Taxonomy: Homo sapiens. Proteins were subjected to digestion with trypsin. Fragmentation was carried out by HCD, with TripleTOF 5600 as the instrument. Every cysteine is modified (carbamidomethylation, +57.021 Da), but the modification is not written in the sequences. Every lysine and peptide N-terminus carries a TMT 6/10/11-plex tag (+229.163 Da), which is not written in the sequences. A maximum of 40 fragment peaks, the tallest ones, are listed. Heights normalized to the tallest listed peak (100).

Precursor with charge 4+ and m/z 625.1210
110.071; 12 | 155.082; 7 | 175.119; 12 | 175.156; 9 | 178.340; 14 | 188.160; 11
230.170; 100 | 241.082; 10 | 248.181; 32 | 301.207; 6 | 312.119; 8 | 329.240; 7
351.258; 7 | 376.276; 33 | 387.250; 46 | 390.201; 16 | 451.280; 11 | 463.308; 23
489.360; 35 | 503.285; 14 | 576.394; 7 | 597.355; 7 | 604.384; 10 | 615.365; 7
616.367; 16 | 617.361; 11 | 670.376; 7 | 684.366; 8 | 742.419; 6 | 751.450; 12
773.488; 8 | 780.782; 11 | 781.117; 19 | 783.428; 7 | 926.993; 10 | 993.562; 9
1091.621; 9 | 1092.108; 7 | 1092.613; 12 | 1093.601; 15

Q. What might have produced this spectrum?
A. AKDQLTCNKFDLK
Assignment confidence: confident
Could also be: none found

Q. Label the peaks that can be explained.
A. 376.276 y1, 489.360 y2, 604.384 y3, 751.450 y4, 742.419 y8++, 301.207 b1, 773.488 b3, 387.250 b3++, 451.280 b4++, 670.376 b11+++, 230.170 cleaved tag

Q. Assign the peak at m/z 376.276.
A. For m/z 376.276, the assignment is y1: the last residue (K), charge 1+.

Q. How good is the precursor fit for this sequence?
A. The m/z should be 625.1209 in theory, so the error is +0.1 ppm.